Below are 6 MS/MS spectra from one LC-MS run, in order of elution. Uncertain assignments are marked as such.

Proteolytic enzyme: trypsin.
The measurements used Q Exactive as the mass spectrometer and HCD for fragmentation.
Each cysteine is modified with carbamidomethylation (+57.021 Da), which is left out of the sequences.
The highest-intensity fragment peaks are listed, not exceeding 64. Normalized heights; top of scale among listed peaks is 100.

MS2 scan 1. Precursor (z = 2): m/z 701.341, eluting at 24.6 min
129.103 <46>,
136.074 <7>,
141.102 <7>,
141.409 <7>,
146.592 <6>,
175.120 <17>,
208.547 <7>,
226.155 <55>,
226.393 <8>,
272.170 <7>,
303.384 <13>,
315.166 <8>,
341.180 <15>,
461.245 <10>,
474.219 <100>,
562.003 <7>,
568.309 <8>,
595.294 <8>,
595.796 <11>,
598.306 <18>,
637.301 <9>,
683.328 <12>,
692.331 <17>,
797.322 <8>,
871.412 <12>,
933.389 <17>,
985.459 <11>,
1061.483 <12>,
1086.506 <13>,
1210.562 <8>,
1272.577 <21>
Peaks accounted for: 175.120 -> y1 +R | 461.245 -> y4 +NAT | 598.306 -> y5 +H | 871.412 -> y7 +CL | 985.459 -> y8 +N | 1086.506 -> y9 +T | 1272.577 -> y11 +GE | 315.166 -> b3 +KGE | 692.331 -> p-NH3 2+
Possible peptides: {"KGETNCLHNATR isolated at M+1": 0.99}
Cleavages seen: 7 of 11
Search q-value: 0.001
Neutral mass: 1400.667 Da (M+1 peak)

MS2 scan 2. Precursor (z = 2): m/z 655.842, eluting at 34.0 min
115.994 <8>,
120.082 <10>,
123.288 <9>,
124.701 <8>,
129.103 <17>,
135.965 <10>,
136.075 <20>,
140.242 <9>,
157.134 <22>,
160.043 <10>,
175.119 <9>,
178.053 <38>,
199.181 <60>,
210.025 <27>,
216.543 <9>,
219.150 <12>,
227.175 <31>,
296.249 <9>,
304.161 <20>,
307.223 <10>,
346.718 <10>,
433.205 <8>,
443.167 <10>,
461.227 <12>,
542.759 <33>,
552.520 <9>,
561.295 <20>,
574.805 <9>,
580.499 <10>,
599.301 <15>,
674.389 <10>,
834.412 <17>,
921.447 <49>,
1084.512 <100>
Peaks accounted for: 175.119 -> y1 +R | 304.161 -> y2 +E | 433.205 -> y3 +E | 561.295 -> y4 +K | 674.389 -> y5 +L | 834.412 -> y6 +C | 921.447 -> y7 +S | 461.227 -> y7 2+ | 1084.512 -> y8 +Y | 542.759 -> y8 2+ | 599.301 -> y9 2+ +I | 227.175 -> b2 +II | 199.181 -> a2 | 136.075 -> immonium Y
Possible peptides: {"IIYSCLKEER": 0.99}
Cleavages seen: 9 of 9
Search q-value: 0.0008
Protein match: Signal transducer and activator of transcription 1-alpha/beta (STAT1, P42224)
Neutral mass: 1309.669 Da

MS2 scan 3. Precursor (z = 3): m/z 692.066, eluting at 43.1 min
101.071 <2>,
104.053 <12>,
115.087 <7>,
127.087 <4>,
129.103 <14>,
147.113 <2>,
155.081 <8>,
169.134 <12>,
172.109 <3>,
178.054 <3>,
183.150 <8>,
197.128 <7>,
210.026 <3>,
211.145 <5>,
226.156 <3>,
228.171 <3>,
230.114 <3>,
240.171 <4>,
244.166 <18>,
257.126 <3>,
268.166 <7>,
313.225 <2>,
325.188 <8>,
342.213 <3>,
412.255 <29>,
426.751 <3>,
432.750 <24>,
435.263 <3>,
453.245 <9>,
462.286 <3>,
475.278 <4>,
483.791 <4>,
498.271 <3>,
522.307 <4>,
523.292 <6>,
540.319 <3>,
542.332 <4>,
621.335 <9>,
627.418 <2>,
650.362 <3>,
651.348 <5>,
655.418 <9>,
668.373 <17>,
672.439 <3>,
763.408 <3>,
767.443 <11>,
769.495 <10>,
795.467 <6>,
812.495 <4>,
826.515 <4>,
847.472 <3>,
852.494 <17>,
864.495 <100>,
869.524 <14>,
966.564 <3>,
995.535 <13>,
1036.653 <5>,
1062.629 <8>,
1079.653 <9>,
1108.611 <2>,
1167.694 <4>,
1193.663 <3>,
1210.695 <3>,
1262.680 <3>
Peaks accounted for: 147.113 -> y1 +K | 244.166 -> y2 +P | 412.255 -> y4 +PA | 540.319 -> y5 +Q | 668.373 -> y6 +Q | 767.443 -> y7 +V | 864.495 -> y8 +P | 432.750 -> y8 2+ | 995.535 -> y9 +M | 498.271 -> y9 2+ | 1108.611 -> y10 +L | 1262.680 -> y12 +GP | 313.225 -> b3 +KLA | 542.332 -> b5 +TQ | 655.418 -> b6 +L | 812.495 -> b7 +R(+0.98) | 869.524 -> b8 +G | 435.263 -> b8 2+ | 966.564 -> b9 +P | 483.791 -> b9 2+ | 1079.653 -> b10 +L | 1210.695 -> b11 +M | 129.103 -> y1-H2O | 226.156 -> y2-H2O | 523.292 -> y5-NH3 | 651.348 -> y6-NH3 | 847.472 -> y8-NH3 | 795.467 -> b7-NH3 | 852.494 -> b8-NH3 | 426.751 -> b8-NH3 2+ | 475.278 -> b9-NH3 2+ | 1062.629 -> b10-NH3 | 1193.663 -> b11-NH3 | 627.418 -> a6 | 127.087 -> internal GP-CO | 155.081 -> internal GP | 169.134 -> internal PV-CO | 183.150 -> internal PL-CO | 197.128 -> internal PV | 211.145 -> internal PL | 230.114 -> internal TQ | 257.126 -> internal QQ | 268.166 -> internal GPL | 325.188 -> internal PVQ | 453.245 -> internal PVQQ | 621.335 -> internal PVQQPA | 101.071 -> immonium Q | 104.053 -> immonium M
Possible peptides: {"KLATQLR(+0.98)GPLMPVQQPAPK": 0.90}
Cleavages seen: 14 of 18
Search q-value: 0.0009
Neutral mass: 2073.176 Da

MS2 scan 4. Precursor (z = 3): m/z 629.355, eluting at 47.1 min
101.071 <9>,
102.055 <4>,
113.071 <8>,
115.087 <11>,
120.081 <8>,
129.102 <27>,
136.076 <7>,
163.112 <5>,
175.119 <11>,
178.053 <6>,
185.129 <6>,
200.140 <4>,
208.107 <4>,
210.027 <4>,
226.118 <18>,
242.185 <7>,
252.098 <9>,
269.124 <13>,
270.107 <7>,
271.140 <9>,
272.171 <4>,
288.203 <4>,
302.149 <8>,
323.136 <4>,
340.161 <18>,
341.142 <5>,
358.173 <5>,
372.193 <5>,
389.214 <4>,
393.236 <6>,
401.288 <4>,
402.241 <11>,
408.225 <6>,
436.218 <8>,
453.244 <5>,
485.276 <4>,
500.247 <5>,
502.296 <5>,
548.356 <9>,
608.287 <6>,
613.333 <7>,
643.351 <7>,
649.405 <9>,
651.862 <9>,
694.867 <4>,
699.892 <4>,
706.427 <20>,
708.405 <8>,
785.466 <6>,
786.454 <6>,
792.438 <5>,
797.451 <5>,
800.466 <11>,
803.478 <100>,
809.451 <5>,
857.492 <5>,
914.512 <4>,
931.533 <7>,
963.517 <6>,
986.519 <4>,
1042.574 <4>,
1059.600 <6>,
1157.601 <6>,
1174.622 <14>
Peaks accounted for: 175.119 -> y1 +R | 288.203 -> y2 +L | 401.288 -> y3 +L | 548.356 -> y4 +F | 649.405 -> y5 +T | 706.427 -> y6 +G | 803.478 -> y7 +P | 402.241 -> y7 2+ | 931.533 -> y8 +Q | 1059.600 -> y9 +Q | 1174.622 -> y10 +D | 651.862 -> y11 2+ +K | 708.405 -> y12 2+ +L | 800.466 -> y14 2+ +AL | 358.173 -> b3 +ER(+0.98)A | 785.466 -> y7-H2O | 786.454 -> y7-NH3 | 393.236 -> y7-H2O 2+ | 914.512 -> y8-NH3 | 1042.574 -> y9-NH3 | 1157.601 -> y10-NH3 | 643.351 -> y11-NH3 2+ | 699.892 -> y12-NH3 2+ | 269.124 -> b2-H2O | 270.107 -> b2-NH3 | 340.161 -> b3-H2O | 341.142 -> b3-NH3 | 453.244 -> b4-H2O | 809.451 -> b7-H2O | 102.055 -> a1 | 185.129 -> internal AL | 226.118 -> internal QP | 242.185 -> internal LK | 500.247 -> internal KDQQ | 101.071 -> immonium Q | 120.081 -> immonium F
Possible peptides: {"ER(+0.98)ALLKDQQPGTFLLR": 0.90}
Cleavages seen: 14 of 15
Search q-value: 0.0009
Protein match: Signal transducer and activator of transcription 1-alpha/beta (STAT1, P42224)
Neutral mass: 1885.043 Da

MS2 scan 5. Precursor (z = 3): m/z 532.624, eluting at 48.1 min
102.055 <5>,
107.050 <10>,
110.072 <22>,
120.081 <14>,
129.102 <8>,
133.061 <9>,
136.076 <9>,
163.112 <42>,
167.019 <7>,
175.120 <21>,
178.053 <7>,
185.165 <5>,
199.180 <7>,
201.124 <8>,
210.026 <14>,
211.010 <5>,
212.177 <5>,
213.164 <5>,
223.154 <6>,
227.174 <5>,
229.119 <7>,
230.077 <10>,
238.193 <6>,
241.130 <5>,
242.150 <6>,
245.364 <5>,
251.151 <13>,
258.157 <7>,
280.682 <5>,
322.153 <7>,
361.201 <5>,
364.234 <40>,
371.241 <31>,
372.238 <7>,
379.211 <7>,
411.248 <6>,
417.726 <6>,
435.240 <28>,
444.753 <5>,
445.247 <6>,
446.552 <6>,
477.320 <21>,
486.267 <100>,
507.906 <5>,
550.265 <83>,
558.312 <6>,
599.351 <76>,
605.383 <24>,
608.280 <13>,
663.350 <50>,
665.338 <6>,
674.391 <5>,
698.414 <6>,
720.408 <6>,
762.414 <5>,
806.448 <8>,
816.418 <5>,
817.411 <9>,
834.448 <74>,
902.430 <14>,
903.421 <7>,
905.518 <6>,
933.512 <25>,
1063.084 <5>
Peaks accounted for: 175.120 -> y1 +R | 322.153 -> y2 +M(+15.99) | 435.240 -> y3 +I | 550.265 -> y4 +D | 663.350 -> y5 +L | 762.414 -> y6 +V | 227.174 -> b2 +LI | 364.234 -> b3 +H | 477.320 -> b4 +L | 605.383 -> b5 +Q | 720.408 -> b6 +N(+0.98) | 834.448 -> b7 +N | 417.726 -> b7 2+ | 933.512 -> b8 +V | 258.157 -> y2-CH4SO | 371.241 -> y3-CH4SO | 486.267 -> y4-CH4SO | 599.351 -> y5-CH4SO | 817.411 -> b7-NH3 | 199.180 -> a2 | 806.448 -> a7 | 905.518 -> a8 | 201.124 -> internal LD-CO | 223.154 -> internal IH-CO | 229.119 -> internal LD | 230.077 -> internal N(+0.98)N | 242.150 -> internal LQ | 251.151 -> internal IH | 379.211 -> internal HLQ | 110.072 -> immonium H
Possible peptides: {"LIHLQN(+0.98)NVLDIM(+15.99)R": 0.80, "LIHLQNN(+0.98)VLDIM(+15.99)R": 0.15}
These differ only in where the modification sits.
Neutral mass: 1594.850 Da

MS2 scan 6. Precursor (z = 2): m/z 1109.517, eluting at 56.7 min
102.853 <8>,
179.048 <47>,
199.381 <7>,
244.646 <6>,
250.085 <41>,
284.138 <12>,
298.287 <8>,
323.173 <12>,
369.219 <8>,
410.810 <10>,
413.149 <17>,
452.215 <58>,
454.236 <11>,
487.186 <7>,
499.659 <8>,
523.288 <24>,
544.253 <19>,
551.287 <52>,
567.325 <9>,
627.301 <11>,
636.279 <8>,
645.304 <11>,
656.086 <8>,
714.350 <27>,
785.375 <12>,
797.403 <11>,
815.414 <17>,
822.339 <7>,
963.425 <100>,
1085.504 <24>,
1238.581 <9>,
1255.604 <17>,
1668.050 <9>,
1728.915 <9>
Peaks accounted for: 179.048 -> y1 +C | 250.085 -> y2 +A | 413.149 -> y3 +Y | 963.425 -> y8 | 454.236 -> b4 | 567.325 -> b5 +I | 815.414 -> b7 +M(+15.99)T | 1255.604 -> b11 | 797.403 -> b7-H2O | 1238.581 -> b11-NH3 | 284.138 -> internal PW | 323.173 -> internal QPP | 452.215 -> internal PPQE | 645.304 -> internal PWIM(+15.99)T
Possible peptides: {"VAPWIM(+15.99)TPNTQPPQEVYAC": 0.90}
Cleavages seen: 7 of 18
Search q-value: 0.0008
Protein match: Protein-arginine deiminase type-4 (PADI4, Q9UM07)
Neutral mass: 2217.019 Da